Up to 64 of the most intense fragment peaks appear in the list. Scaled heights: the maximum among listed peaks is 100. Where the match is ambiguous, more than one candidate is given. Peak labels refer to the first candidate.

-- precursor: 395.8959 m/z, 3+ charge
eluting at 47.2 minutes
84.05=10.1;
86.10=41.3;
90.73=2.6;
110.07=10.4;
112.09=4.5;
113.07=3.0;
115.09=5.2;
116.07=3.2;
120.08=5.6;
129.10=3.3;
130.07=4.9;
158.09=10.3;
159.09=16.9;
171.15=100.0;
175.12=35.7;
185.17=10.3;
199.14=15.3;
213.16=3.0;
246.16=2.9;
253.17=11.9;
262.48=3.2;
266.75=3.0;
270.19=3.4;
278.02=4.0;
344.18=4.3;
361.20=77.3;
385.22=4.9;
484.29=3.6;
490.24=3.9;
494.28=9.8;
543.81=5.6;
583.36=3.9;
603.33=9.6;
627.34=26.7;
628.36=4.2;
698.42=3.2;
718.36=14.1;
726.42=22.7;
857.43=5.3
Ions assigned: 84.05 (E-H2O immonium), 86.10 (L/I immonium), 112.09 (R-NH3 immonium), 158.09 (y1-NH3), 159.09 (W immonium), 171.15 (a2), 175.12 (y1), 185.17 (internal-VL-CO), 199.14 (b2), 213.16 (internal-VL), 270.19 (internal-LR), 344.18 (y2-NH3), 361.20 (y2), 385.22 (internal-LRD), 484.29 (internal-VLRD), 490.24 (y3), 494.28 (y7²⁺), 543.81 (y8²⁺), 583.36 (b5), 603.33 (y4), 718.36 (y5), 857.43 (y6-NH3)
Shortlist:
1. VVLRDIEWR 99%
Mods: none; Formula: C54H88N16O14; Calculated monoisotopic mass: 1184.6666 Da; Precursor error: -0.6 ppm; Intensity explained: 77%; Bonds covered: 7 of 8; Order not shown by the fragments: L3-R4

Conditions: This sample is of Microbacterium sp. origin. Peptides were generated by digestion with trypsin. Measurements were performed with Q Exactive HF as the instrument.